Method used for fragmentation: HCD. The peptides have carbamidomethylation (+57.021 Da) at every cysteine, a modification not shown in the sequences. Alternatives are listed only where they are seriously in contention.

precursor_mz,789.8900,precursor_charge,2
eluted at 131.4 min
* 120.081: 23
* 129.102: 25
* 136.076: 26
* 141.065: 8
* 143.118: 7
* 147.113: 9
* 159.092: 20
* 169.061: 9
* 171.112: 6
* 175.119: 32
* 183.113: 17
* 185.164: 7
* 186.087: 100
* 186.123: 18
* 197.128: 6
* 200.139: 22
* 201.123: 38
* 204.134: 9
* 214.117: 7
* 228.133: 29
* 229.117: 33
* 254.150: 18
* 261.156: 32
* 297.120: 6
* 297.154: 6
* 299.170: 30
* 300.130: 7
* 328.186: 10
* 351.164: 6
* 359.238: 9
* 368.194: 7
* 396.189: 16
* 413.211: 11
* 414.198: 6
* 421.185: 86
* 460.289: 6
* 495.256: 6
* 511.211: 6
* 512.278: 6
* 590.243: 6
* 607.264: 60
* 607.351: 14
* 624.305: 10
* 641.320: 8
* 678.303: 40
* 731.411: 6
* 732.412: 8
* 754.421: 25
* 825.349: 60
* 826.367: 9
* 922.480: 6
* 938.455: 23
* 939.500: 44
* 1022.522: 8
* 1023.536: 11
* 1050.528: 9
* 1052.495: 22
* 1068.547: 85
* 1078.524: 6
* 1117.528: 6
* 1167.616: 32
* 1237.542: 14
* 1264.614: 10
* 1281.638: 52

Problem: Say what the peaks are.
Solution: Imm-F at 120.08, y1-H2O at 129.10, y1 at 147.11, Imm-W at 159.09, y2-H2O at 186.12, a2 at 201.12, y2 at 204.13, b2 at 229.12, y3 at 261.16, int. LGQ at 299.17, int. GQN at 300.13, int. LGQN at 413.21, int. DLGQ at 414.20, y4 at 421.19, y5-NH3 at 590.24, y5 at 607.26, b6-NH3 at 624.31, b6 at 641.32, y6 at 678.30, y8 at 938.46, y9 at 1052.50

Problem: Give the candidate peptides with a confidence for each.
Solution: {"LDLGQNIFAWCGGK": "99%"}

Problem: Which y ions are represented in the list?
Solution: y1, y2, y3, y4, y5, y6, y8 and y9.

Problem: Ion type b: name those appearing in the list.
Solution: b2 and b6.

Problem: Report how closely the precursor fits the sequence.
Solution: Error in ppm: -0.4 (calculated m/z 789.8903).